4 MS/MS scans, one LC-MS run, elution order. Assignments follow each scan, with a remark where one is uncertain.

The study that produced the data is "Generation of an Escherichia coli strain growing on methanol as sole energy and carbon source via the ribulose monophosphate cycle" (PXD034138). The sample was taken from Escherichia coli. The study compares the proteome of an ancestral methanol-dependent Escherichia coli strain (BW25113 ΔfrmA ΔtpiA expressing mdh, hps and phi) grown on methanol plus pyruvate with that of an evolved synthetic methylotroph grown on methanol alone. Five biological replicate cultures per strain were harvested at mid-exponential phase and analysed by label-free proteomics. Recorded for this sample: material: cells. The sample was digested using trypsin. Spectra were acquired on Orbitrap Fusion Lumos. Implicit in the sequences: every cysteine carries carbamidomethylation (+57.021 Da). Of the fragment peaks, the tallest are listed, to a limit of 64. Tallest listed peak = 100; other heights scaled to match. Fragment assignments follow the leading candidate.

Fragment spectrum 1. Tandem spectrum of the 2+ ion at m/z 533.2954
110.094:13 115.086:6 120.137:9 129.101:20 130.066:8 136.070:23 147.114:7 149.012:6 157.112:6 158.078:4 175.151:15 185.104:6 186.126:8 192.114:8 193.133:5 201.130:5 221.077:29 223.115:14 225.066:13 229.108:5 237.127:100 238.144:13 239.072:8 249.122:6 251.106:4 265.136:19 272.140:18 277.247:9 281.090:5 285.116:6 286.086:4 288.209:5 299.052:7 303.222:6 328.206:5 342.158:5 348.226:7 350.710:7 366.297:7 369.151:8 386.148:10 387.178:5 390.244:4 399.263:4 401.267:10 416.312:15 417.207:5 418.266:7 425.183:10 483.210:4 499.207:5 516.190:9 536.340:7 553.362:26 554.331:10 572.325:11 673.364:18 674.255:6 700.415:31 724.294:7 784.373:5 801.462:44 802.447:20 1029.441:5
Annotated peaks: y1 (147.114), y2 (303.222), y3 (416.312), y4 (553.362), y5 (700.415), y5++ (350.710), y6 (801.462), y1-H2O (129.101), y3-NH3 (399.263), y4-NH3 (536.340), a2 (237.127), internal FHLR (554.331)
First choice: TYTFHLRK (99%)
Neutral mass: 1064.576 Da
Order not fixed by the main ion series: T1-Y2

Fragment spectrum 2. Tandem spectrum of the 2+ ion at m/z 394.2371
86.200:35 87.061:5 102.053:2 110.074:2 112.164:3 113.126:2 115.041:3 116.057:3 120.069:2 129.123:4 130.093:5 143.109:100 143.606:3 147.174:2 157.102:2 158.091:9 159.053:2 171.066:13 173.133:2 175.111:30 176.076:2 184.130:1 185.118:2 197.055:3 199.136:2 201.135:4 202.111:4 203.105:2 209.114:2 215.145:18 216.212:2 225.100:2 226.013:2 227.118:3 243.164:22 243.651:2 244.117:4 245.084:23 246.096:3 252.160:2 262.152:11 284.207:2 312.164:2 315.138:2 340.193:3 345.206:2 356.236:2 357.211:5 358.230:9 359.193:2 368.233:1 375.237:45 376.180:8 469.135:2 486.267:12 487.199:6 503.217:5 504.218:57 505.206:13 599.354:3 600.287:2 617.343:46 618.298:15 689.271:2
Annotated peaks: y2 (262.152), y3 (375.237), y5 (617.343), b3 (284.207), y1-NH3 (158.091), y3-H2O (357.211), y4-H2O (486.267), y5-H2O (599.354), Imm-E (102.053)
First choice: GIIELSR (40%); alternatively GILELSR (40%)
Mass alone cannot separate the I and L versions.
Neutral mass: 786.460 Da

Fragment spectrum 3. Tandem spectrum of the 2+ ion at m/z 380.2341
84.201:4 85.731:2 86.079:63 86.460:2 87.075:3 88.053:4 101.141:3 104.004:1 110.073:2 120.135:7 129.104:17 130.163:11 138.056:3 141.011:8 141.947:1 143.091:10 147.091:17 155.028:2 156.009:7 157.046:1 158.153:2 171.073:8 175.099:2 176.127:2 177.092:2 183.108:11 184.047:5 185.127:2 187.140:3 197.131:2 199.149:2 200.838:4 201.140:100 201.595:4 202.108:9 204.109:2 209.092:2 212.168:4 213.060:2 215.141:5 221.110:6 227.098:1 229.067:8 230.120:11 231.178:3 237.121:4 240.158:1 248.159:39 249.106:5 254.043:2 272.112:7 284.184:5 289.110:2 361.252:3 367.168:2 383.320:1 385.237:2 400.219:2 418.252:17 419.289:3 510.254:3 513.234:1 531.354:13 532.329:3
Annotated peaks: y2 (248.159), y3 (361.252), y4 (418.252), y5 (531.354), y1-H2O (129.104)
First choice: DLLGITK (90%)
Neutral mass: 758.454 Da
Order not fixed by the main ion series: D1-L2, T6-K7

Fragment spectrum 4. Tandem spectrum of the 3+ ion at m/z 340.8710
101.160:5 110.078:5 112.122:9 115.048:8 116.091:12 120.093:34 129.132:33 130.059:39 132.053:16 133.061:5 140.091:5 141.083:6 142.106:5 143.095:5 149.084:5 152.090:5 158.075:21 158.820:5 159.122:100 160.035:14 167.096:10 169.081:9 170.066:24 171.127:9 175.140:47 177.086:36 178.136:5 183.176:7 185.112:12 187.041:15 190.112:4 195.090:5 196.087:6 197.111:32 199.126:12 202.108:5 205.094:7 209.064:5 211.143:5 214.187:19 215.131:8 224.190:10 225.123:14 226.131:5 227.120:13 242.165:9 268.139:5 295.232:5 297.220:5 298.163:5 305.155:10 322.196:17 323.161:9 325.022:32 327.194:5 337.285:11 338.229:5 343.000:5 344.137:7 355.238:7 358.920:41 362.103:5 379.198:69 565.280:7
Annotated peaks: y2 (322.196), y3 (379.198), y3++ (190.112), y4 (565.280), y7+++ (298.163), b3++ (178.136), y2-NH3 (305.155), b3-NH3 (338.229), a2 (214.187)
First choice: KLLTWGFR (90%)
Neutral mass: 1019.591 Da
Order not fixed by the main ion series: F7-R8